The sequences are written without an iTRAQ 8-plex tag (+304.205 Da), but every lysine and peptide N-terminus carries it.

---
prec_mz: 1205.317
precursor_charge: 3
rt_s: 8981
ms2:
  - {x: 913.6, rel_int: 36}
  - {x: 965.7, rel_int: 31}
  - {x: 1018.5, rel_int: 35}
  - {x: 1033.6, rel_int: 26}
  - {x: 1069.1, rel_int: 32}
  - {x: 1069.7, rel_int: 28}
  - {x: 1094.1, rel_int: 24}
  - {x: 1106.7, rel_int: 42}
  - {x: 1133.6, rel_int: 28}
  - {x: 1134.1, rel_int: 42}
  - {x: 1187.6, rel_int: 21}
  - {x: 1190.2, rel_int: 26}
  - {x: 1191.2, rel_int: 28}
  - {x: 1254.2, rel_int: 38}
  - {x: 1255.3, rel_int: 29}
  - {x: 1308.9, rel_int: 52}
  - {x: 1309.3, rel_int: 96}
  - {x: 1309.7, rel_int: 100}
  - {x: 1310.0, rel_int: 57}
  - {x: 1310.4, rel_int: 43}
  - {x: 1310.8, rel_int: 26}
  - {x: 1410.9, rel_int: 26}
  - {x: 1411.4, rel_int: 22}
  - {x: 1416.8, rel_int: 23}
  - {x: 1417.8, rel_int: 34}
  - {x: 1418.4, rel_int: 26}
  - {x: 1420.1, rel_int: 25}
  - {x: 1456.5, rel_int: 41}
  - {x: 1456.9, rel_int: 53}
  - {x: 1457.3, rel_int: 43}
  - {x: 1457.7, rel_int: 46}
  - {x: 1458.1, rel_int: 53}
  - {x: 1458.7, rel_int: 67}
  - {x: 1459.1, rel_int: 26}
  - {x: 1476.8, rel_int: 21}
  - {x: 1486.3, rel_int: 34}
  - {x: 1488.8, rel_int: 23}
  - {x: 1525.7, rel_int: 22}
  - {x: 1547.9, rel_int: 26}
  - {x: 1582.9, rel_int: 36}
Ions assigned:
- 1106.7: y7
- 1476.8: y10 +ELQ
- 1547.9: y11 +A
- 965.7: b3 +KLD
- 1033.6: b13^2+
- 1069.1: b14^2+ +A
- 1190.2: b16^2+ +EL
- 1254.2: b17^2+ +Q
- 1525.7: b22^2+
- 1133.6: b15^2+ or b5-H2O
Proposed peptide: KLDGETTDLQDQIAELQAQVDELK picked at isotope +1
Posterior probability: 0.80
Competing matches: KLDGETTDLQ[Deamidated]DQIAELQAQVDELK (confidence 0.05)
The extra dalton could be deamidation or an isotope peak.
Taxon: Rattus norvegicus
Measured neutral mass: 3612.929 Da (M+1 peak)

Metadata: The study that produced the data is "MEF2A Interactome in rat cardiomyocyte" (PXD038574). Taxon: Rattus norvegicus. Recorded for this sample: strain: Sprague Dawley; material: primary neonatal cardiomyocytes; treatment: anti-Flag immunoprecipitation; medium: DMEM/F12 with 10% fetal bovine serum; mixed conditions: 3 Flag-MEF2A transfected and 3 non-transfected control IPs. The digest was prepared with trypsin. The instrument in this experiment was Orbitrap Fusion; ions were fragmented by CID. Fragment masses are of low resolution, good to about 0.5 m/z.